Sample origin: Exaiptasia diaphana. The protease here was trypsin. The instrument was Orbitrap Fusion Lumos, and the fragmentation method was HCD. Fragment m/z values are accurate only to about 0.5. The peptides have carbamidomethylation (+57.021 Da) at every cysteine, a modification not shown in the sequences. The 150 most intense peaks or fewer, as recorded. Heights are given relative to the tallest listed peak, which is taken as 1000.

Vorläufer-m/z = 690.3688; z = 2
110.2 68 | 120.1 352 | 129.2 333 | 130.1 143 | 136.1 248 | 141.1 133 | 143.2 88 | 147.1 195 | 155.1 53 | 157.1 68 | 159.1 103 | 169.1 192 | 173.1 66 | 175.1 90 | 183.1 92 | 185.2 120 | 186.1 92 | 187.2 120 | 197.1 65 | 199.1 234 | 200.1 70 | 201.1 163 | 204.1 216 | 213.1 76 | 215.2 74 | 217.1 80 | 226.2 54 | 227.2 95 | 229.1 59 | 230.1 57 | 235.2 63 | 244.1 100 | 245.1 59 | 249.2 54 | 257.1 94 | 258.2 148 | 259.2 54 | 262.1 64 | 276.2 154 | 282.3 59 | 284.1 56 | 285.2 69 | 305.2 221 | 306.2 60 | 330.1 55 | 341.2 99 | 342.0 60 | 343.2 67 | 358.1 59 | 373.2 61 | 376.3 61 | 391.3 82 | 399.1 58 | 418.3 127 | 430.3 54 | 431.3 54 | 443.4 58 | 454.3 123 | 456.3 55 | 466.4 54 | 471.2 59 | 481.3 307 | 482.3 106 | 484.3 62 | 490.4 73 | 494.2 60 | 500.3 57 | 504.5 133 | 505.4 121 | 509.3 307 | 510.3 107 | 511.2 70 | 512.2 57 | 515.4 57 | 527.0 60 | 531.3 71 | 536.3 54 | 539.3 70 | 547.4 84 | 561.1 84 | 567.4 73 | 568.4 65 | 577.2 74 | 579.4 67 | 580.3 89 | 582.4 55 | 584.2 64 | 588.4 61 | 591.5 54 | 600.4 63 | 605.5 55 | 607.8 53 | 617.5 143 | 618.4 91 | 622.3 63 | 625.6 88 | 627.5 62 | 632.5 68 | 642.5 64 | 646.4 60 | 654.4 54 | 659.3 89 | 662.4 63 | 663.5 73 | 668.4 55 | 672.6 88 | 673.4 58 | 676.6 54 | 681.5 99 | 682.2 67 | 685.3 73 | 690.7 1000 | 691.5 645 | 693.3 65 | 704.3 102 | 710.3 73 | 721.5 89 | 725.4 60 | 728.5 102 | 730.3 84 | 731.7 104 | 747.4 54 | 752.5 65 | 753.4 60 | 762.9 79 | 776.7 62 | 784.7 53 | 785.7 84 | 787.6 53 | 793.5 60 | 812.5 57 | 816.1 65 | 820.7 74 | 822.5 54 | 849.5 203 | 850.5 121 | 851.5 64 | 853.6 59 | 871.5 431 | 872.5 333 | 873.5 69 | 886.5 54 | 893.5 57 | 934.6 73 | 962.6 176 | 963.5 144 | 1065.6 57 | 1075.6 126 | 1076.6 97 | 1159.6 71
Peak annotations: 147.1 y1, 204.1 y2, 305.2 y3, 418.3 y4, 531.3 y5, 871.5 y8, 509.3 b4, 849.5 b7, 962.6 b8, 1075.6 b9, 617.5 b11++, 129.2 y1-H2O, 187.2 y2-NH3, 704.3 b6-NH3, 1159.6 b10-NH3, 197.1 a2, 681.5 precursor-H2O++, 120.1 imm. F, 510.3 b4 13C, 850.5 b7 13C, 1076.6 b9 13C
Best candidate: (pyro)-QLFHPDQLITGK (confidence 50%); else (pyro)-QLFHPDQLLTGK (confidence 50%)
The I/L forms fit the peaks equally well.
Precursor neutral mass: 1378.723 Da